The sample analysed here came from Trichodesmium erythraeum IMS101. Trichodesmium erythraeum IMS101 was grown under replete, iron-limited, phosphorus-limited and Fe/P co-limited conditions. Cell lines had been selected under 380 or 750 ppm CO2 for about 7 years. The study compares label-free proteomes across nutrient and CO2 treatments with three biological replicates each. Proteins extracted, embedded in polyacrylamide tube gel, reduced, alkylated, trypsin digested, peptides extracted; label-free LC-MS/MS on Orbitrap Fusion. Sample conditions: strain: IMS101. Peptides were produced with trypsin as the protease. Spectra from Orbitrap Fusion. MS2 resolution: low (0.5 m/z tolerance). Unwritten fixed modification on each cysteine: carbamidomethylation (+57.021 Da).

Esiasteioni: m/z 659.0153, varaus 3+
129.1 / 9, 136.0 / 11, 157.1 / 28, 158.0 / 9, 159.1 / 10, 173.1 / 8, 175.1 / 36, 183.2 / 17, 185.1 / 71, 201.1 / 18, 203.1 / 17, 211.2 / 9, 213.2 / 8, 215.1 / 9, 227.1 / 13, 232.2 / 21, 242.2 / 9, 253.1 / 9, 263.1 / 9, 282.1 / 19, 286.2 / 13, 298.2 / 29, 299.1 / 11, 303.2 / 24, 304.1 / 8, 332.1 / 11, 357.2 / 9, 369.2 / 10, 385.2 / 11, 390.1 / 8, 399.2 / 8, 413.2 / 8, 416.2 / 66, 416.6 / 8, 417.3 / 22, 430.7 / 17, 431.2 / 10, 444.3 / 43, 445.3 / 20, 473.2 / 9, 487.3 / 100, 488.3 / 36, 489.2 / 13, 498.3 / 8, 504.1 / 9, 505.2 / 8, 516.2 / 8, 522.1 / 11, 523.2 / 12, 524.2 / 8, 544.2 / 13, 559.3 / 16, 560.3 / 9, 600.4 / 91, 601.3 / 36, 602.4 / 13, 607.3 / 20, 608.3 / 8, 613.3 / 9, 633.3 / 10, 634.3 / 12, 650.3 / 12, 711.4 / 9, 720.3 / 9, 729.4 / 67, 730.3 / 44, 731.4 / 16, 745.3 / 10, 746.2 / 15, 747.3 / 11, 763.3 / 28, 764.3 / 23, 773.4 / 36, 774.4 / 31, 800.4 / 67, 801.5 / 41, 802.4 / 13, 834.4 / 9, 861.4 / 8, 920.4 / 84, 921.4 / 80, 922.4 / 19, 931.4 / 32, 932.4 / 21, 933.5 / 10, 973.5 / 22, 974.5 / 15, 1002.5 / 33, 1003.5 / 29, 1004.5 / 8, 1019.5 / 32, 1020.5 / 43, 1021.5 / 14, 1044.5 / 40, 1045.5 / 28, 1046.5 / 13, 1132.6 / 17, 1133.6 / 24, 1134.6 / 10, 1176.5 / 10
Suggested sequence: LKDNYEPIAMAELAIAGR - 99%
Chemical formula: C87H143N23O27S | Monoisotopic mass: 1974.0244 Da | Intensity explained: 43% | Backbone bonds with an ion: 15 of 17 | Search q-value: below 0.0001 | Protein: DUF6603 domain-containing protein (Tery_1092, Q116W6) | Precursor neutral mass: 1974.024 Da
Explained peaks:
487.3,y5
600.4,y6
800.4,y8
729.4,y7
416.2,y4
801.5,y8 M+1
1044.5,b9
601.3,y6 M+1
175.1,y1
488.3,y5 M+1
1002.5,y10
931.4,y9 or y17 2+
157.1,y1-H2O
1045.5,b9 M+1
763.3,b6
303.2,y3
973.5,b8
232.2,y2
430.7,b7 2+
974.5,b8 M+1
286.2,y3-NH3
634.3,b5
523.2,b9 2+
136.0,imm(Y)
745.3,b6-H2O or b13 2+
242.2,b2
215.1,y2-NH3
357.2,b3
711.4,y7-H2O
399.2,y4-NH3